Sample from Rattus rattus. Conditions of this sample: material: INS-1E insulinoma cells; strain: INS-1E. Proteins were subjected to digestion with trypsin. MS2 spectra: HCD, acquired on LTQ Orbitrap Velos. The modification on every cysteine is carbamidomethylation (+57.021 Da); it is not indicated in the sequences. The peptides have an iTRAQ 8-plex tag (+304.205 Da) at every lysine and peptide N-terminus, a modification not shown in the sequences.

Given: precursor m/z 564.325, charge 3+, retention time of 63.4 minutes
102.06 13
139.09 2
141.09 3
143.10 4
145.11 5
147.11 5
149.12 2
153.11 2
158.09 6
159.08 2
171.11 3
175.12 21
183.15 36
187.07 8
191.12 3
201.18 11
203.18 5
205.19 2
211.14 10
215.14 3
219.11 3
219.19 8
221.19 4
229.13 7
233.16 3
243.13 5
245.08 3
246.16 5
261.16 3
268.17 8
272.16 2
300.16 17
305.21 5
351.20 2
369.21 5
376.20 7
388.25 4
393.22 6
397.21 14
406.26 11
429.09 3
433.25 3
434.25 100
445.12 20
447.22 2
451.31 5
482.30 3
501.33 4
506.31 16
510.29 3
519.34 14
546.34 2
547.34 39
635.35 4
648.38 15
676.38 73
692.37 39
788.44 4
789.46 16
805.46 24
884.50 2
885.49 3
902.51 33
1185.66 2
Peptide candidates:
1) EIEIPLGELFAR (0.99)
Molecular formula: C71[13C]7H127N18[15N]O22
Calculated monoisotopic mass: 1689.9608 Da
Bond coverage: 11 of 11
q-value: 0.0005
Neutral mass: 1689.953 Da
Residues the ladder does not order: none
What each peak is: 102.06 immonium E, 158.09 y1-NH3, 159.08 internal GE-CO, 171.11 internal LG, 175.12 y1, 183.15 internal IP-CO, 187.07 internal GE, 191.12 internal FA-CO, 211.14 internal IP, 215.14 internal IE-CO, 219.11 internal FA, 229.13 y2-NH3, 233.16 internal LF-CO, 243.13 internal IE, 246.16 y2, 261.16 internal LF, 268.17 internal PLG, 300.16 internal LGE, 305.21 whole tag, 376.20 y3-NH3, 393.22 y3, 397.21 internal PLGE, 406.26 a1, 434.25 b1, 447.22 internal GELF, 506.31 y4, 510.29 internal PLGEL, 519.34 a2, 547.34 b2, 635.35 y5, 648.38 a3, 676.38 b3, 692.37 y6, 789.46 b4, 805.46 y7, 884.50 y8-H2O, 885.49 y8-NH3, 902.51 y8, 1185.66 b8